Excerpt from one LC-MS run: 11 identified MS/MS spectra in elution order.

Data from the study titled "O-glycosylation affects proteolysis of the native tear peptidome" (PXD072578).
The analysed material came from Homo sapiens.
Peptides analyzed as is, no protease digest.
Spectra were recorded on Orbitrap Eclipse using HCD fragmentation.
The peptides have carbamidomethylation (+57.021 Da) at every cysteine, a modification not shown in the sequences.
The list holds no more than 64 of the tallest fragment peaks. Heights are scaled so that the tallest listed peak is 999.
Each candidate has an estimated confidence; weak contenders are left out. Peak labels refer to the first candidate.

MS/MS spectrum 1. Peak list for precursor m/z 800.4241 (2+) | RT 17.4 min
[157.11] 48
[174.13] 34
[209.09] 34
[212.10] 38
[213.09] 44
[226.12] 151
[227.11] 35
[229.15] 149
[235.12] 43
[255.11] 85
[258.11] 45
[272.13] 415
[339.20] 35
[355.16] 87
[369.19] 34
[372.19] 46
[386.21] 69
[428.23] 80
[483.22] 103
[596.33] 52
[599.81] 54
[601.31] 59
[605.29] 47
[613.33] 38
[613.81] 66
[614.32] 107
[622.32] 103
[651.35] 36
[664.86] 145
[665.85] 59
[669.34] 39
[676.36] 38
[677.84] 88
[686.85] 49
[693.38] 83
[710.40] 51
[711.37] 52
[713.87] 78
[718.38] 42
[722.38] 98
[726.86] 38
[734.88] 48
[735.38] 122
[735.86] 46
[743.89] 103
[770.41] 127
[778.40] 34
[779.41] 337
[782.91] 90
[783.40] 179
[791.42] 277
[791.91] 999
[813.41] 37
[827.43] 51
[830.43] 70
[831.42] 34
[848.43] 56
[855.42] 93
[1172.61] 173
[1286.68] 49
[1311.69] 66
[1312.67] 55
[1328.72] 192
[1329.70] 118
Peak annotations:
- 229.15: y2
- 614.32: y5
- 711.37: y6
- 848.43: y7
- 1172.61: y10
- 1328.72: y11
- 664.86: y11^2
- 722.38: y12^2
- 272.13: b2
- 428.23: b3
- 596.33: b5
- 622.32: b10^2
- 734.88: b12^2
- 339.20: y3-18
- 830.43: y7-18
- 1311.69: y11-17
- 713.87: y12-17^2
- 255.11: b2-17
- 613.81: b10-17^2
- 677.84: b11-17^2
- 791.42: precursor-18^2
- 791.91: precursor-17^2
- 226.12: int PQ
- 235.12: int HP
- 258.11: int QE
- 355.16: int PQE
- 483.22: int PQEQ
Likeliest peptide: RDRPARHPQEQPL
Reliability: 99%
Mods: none
Precursor error: -3.3 ppm
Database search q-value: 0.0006
Protein's organism: Homo sapiens

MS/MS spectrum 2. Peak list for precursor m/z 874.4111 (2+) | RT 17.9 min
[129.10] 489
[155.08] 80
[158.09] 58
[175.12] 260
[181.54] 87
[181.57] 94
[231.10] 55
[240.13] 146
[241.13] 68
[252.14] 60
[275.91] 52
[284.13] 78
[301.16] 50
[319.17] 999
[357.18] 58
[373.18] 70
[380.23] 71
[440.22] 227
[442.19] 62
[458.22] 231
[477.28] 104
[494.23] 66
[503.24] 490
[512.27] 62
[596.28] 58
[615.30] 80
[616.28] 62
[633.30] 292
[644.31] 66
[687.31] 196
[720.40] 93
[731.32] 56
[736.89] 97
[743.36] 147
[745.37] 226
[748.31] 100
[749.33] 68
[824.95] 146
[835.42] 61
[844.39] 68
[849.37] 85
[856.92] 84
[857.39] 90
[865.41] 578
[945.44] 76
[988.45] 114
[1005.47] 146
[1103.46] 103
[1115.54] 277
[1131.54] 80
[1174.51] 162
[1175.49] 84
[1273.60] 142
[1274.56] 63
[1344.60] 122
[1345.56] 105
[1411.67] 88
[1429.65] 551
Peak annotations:
- 175.12: y1
- 319.17: y3
- 633.30: y6
- 748.31: y7
- 1005.47: y9
- 503.24: y9^2
- 596.28: y11^2
- 745.37: y14^2
- 458.22: b4
- 743.36: b7
- 844.39: b8
- 1115.54: b10
- 1429.65: b13
- 158.09: y1-17
- 301.16: y3-18
- 988.45: y9-17
- 494.23: y9-18^2
- 1103.46: y10-17
- 1174.51: y11-17
- 1273.60: y12-17
- 1344.60: y13-17
- 440.22: b4-18
- 1411.67: b13-18
- 231.10: a2
- 865.41: precursor-18^2
Likeliest peptide: EEKAVADTRDQADGSR
Reliability: 99%
Mods: none
Precursor error: -3.2 ppm
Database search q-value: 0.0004
Protein's organism: Homo sapiens

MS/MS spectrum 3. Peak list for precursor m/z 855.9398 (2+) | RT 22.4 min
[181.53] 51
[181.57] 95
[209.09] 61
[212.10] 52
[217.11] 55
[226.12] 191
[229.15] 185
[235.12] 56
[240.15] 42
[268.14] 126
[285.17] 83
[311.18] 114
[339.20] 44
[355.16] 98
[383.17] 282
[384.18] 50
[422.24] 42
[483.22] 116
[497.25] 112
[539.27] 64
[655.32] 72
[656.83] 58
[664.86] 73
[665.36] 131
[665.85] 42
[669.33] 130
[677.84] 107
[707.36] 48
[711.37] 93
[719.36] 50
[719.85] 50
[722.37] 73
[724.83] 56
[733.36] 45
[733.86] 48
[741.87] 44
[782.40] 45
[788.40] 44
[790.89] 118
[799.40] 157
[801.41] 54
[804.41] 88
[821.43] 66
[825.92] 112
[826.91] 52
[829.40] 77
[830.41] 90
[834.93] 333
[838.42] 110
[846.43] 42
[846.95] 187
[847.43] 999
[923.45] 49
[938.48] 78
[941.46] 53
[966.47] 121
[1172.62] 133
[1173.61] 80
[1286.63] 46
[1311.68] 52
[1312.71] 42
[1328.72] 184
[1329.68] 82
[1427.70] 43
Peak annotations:
- 229.15: y2
- 711.37: y6
- 1172.62: y10
- 1328.72: y11
- 664.86: y11^2
- 722.37: y12^2
- 268.14: b2
- 383.17: b3
- 539.27: b4
- 707.36: b6
- 677.84: b11^2
- 741.87: b12^2
- 339.20: y3-18
- 830.41: y7-18
- 1311.68: y11-17
- 846.43: b7-17
- 669.33: b11-17^2
- 733.36: b12-17^2
- 240.15: a2
- 846.95: precursor-18^2
- 847.43: precursor-17^2
- 226.12: int PQ
- 235.12: int HP
- 355.16: int PQE
- 733.86: b12-17^2 isotope
Likeliest peptide: [-17.0265]-QRDRPARHPQEQPL
Reliability: 99%
Mods: cyclisation to pyroglutamate on the N-terminus
Precursor error: -3.5 ppm
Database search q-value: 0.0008
Protein's organism: Homo sapiens

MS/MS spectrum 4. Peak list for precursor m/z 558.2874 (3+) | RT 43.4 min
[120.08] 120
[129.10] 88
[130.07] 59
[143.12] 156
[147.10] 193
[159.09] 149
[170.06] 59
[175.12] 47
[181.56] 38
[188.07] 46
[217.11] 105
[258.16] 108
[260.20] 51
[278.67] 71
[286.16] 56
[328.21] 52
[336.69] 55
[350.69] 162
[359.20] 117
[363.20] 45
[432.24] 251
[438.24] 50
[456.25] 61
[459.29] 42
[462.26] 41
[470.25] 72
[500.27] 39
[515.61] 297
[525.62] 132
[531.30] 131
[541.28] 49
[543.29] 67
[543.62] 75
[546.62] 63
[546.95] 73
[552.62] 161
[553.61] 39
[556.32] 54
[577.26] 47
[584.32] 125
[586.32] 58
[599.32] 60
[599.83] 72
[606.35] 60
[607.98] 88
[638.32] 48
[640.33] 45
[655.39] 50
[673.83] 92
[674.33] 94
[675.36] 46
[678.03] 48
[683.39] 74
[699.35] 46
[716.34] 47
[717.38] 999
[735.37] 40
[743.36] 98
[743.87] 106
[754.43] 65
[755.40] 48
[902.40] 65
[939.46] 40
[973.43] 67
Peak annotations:
- 577.26: y4
- 638.32: y9^2
- 673.83: y10^2
- 584.32: b5
- 683.39: b6
- 754.43: b7
- 716.34: y5-17
- 902.40: y6-17
- 973.43: y7-17
- 743.36: y11-17^2
- 675.36: b11-17^2
- 755.40: b12-17^2
- 143.12: a2
- 552.62: precursor-17^3
- 159.09: W immonium
- 674.33: y10^2 isotope
- 743.87: y11-17^2 isotope
Likeliest peptide: GIRAWVAWRNRCQ
Reliability: 99%
Mods: only the fixed ones
Precursor error: -7.4 ppm
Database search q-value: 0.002
Protein's organism: Homo sapiens

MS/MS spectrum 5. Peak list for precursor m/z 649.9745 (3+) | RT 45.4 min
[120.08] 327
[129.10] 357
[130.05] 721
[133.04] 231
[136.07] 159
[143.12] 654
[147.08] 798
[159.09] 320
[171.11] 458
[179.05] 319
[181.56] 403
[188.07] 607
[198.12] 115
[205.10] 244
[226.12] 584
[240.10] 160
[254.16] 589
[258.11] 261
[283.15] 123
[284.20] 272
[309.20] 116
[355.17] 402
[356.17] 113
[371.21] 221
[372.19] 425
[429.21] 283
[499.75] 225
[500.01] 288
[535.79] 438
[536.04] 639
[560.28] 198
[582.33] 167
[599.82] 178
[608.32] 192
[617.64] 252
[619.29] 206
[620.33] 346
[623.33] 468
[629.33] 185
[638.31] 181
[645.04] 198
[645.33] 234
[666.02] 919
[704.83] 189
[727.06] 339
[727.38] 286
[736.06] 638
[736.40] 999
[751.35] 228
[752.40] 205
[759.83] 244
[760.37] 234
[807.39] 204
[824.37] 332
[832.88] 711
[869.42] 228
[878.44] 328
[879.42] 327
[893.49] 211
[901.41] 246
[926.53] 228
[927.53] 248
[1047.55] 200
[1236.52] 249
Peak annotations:
- 147.08: y1
- 372.19: y3
- 429.21: y4
- 832.88: y16^2
- 171.11: b2
- 284.20: b3
- 1047.55: b11
- 645.33: b13^2
- 760.37: b15^2
- 901.41: b18^2
- 130.05: y1-17
- 258.11: y2-17
- 355.17: y3-17
- 824.37: y16-17^2
- 751.35: b15-18^2
- 143.12: a2
Likeliest peptide: GLLPRPPGDSGNQDDGPQQ
Reliability: 90%
Mods: none
Precursor error: -3.4 ppm
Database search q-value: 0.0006
Protein's organism: Homo sapiens

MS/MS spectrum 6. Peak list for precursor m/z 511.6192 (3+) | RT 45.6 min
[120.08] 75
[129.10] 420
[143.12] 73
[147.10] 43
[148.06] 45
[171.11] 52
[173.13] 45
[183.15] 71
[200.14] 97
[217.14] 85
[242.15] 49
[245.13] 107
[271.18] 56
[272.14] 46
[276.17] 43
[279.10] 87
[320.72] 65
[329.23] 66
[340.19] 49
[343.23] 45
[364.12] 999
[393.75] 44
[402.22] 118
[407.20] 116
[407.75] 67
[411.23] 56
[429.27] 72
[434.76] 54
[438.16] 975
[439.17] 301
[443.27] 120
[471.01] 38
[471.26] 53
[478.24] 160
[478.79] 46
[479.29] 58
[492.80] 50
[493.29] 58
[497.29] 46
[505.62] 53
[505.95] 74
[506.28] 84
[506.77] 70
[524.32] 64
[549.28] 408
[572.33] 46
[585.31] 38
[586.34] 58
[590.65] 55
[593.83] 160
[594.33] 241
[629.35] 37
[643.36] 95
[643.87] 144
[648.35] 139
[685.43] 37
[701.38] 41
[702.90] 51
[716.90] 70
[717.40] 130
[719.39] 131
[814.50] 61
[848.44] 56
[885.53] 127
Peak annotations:
- 148.06: y1
- 279.10: y2
- 407.20: y3
- 478.24: y4
- 549.28: y5
- 648.35: y6
- 719.39: y7
- 848.44: y8
- 629.35: y12^2
- 702.90: y13^2
- 276.17: b2
- 685.43: b6
- 343.23: b6^2
- 814.50: b7
- 407.75: b7^2
- 885.53: b8
- 443.27: b8^2
- 492.80: b9^2
- 701.38: y7-18
- 434.76: b8-17^2
- 505.62: precursor-18^3
- 505.95: precursor-17^3
- 242.15: int AVA
- 271.18: int AAK
- 340.19: int PLE
- 402.22: int AAKM
- 411.23: int APLE
- 120.08: F immonium
- 506.28: precursor-17^3 isotope
Likeliest peptide: KFKAPLEAVAAKME
Reliability: 99%
Mods: none
Precursor error: -4.9 ppm
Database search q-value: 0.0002
Protein's organism: Homo sapiens

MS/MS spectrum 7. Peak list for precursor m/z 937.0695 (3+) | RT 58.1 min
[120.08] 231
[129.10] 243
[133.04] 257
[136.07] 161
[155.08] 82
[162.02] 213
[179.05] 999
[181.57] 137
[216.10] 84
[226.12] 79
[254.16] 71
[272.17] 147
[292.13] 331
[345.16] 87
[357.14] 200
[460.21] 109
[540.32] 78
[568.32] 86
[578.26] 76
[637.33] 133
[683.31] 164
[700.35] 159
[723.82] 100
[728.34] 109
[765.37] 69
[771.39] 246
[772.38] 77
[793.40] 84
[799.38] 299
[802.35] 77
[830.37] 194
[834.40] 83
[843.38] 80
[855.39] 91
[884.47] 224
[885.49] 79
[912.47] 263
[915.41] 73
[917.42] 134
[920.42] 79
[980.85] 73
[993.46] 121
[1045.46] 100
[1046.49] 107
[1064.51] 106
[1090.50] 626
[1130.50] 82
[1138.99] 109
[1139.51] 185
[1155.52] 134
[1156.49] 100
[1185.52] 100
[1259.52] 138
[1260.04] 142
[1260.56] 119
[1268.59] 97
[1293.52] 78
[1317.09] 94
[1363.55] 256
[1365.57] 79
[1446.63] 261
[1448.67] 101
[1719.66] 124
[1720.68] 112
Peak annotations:
- 179.05: y1
- 292.13: y2
- 993.46: y8
- 1090.50: y9
- 1446.63: y13
- 723.82: y13^2
- 683.31: b5
- 830.37: b6
- 917.42: b7
- 1045.46: b8
- 1363.55: b11
- 1719.66: b15
- 1259.52: b22^2
- 226.12: int APG
- 357.14: int PGSD
- 568.32: int PRSNL
- 728.34: int PRSNLC
- 120.08: F immonium
- 133.04: C(cam) immonium
- 136.07: Y immonium
Likeliest peptide: KFDEYFSQSCAPGSDPRSNLCALC
Reliability: 90%
Mods: only the fixed ones
Precursor error: -2.7 ppm
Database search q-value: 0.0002
Protein's organism: Homo sapiens

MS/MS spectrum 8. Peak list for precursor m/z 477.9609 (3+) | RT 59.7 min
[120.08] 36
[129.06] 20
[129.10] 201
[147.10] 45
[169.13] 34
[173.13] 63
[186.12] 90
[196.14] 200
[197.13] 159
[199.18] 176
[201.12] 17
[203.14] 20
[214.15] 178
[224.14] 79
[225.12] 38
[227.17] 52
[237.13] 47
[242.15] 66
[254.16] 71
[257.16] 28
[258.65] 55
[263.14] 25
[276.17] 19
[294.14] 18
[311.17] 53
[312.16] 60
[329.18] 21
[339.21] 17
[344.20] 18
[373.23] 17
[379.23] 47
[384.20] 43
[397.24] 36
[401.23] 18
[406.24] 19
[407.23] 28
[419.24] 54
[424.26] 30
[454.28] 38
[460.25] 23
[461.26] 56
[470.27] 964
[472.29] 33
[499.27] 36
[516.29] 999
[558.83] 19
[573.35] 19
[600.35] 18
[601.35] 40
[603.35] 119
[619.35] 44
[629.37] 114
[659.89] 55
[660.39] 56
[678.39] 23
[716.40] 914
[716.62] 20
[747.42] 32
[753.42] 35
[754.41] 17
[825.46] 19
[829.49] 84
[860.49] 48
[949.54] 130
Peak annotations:
- 203.14: y2
- 753.42: y6
- 949.54: y8
- 603.35: y11^2
- 659.89: y12^2
- 227.17: b2
- 460.25: y4-18
- 199.18: a2
- 120.08: F immonium
- 660.39: y12^2 isotope
Likeliest peptide: LLAGKPVFKFQLA
Reliability: 90%
Mods: none
Precursor error: -2.8 ppm
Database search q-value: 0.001
Protein's organism: Homo sapiens

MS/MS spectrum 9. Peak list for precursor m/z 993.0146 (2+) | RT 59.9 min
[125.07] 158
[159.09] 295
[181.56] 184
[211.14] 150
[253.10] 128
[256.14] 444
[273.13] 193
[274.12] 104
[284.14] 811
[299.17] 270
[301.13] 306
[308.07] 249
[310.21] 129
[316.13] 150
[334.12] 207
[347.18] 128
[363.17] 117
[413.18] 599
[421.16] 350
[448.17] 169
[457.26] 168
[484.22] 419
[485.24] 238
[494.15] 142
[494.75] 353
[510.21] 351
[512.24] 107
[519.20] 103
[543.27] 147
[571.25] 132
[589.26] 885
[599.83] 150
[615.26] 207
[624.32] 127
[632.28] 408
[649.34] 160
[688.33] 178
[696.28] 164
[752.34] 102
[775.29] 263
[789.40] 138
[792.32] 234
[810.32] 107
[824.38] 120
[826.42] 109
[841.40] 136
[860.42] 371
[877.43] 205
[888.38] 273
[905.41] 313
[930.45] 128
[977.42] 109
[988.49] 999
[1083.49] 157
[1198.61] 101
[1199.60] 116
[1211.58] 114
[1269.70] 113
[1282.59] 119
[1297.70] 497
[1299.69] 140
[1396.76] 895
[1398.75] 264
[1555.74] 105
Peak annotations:
- 589.26: y5
- 688.33: y6
- 789.40: b7
- 860.42: b8
- 988.49: b9
- 494.75: b9^2
- 543.27: b10^2
- 1198.61: b11
- 599.83: b11^2
- 1297.70: b12
- 1396.76: b13
- 571.25: y5-18
- 347.18: b3-18
- 1269.70: a12
- 310.21: int PLV
- 413.18: int PWE
- 484.22: int PWEA
- 159.09: W immonium
Likeliest peptide: HVQHSSLAQPLVVPWEAS
Reliability: 90%
Mods: none
Precursor error: -1.0 ppm
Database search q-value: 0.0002
Protein's organism: Homo sapiens

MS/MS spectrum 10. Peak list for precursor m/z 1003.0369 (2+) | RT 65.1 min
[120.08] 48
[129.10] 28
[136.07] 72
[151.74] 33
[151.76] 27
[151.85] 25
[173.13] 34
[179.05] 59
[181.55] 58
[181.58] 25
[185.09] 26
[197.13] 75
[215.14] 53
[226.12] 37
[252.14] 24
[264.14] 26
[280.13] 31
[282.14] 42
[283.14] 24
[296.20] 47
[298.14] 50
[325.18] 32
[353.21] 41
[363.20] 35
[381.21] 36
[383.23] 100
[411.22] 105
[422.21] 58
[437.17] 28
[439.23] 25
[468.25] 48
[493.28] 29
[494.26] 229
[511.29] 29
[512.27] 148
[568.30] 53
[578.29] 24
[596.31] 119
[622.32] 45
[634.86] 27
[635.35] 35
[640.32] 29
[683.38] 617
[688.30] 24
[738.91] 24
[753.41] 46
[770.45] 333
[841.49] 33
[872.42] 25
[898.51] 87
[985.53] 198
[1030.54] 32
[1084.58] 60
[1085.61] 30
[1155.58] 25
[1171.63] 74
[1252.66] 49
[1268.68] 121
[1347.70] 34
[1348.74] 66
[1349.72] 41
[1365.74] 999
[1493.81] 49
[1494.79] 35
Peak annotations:
- 770.45: y7
- 841.49: y8
- 898.51: y9
- 985.53: y10
- 493.28: y10^2
- 1171.63: y12
- 1268.68: y13
- 634.86: y13^2
- 1365.74: y14
- 683.38: y14^2
- 1493.81: y15
- 298.14: b3
- 411.22: b4
- 512.27: b5
- 640.32: b6
- 215.14: y2-18
- 753.41: y7-17
- 1348.74: y14-17
- 738.91: y15-17^2
- 280.13: b3-18
- 494.26: b5-18
- 622.32: b6-18
- 383.23: a4
- 185.09: int PS
- 226.12: int QP
- 264.14: int PPS-18
- 282.14: int PPS
- 283.14: int PGQ
- 468.25: int PPSVS
Likeliest peptide: [-17.0265]-QSVLTQPPSVSGAPGQRVTI
Reliability: 99%
Mods: cyclisation to pyroglutamate on the N-terminus
Precursor error: -2.4 ppm
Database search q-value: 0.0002

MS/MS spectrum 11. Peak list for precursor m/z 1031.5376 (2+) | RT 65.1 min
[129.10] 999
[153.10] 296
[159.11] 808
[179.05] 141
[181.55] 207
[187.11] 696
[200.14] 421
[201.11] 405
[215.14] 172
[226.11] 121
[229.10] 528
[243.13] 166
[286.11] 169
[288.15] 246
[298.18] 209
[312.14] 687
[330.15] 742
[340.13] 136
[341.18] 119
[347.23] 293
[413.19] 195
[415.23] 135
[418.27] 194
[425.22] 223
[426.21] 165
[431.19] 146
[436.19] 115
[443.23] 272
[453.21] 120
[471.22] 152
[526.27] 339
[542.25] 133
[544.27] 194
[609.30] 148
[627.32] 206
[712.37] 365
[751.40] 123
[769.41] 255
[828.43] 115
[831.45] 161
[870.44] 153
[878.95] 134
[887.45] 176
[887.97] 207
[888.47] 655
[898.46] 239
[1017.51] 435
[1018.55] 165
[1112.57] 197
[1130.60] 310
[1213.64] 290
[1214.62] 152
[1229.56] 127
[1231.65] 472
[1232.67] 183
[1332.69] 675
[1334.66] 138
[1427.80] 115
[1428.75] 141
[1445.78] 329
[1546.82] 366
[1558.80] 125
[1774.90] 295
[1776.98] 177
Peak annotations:
- 347.23: y3
- 418.27: y4
- 831.45: y8
- 888.47: y9
- 1017.51: y10
- 1130.60: y11
- 1332.69: y13
- 1445.78: y14
- 1546.82: y15
- 1774.90: y17
- 887.97: y17^2
- 187.11: b2
- 288.15: b3
- 1231.65: b12
- 1112.57: y11-18
- 1213.64: y12-18
- 1214.62: y12-17
- 1427.80: y14-18
- 1428.75: y14-17
- 878.95: y17-18^2
- 712.37: b7-18
- 159.11: a2
- 200.14: int AK
- 201.11: int PM-28
- 215.14: int TL
- 229.10: int PM
- 243.13: int LE
- 298.18: int VTP
- 312.14: int TPM-18
- 330.15: int TPM
- 431.19: int TPMT
- 443.23: int PMTL
- 544.27: int PMTLT
Likeliest peptide: SVTPMTLTTLEGGNLEAKVT
Reliability: 99%
Mods: none
Precursor error: -2.8 ppm
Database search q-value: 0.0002
Protein's organism: Homo sapiens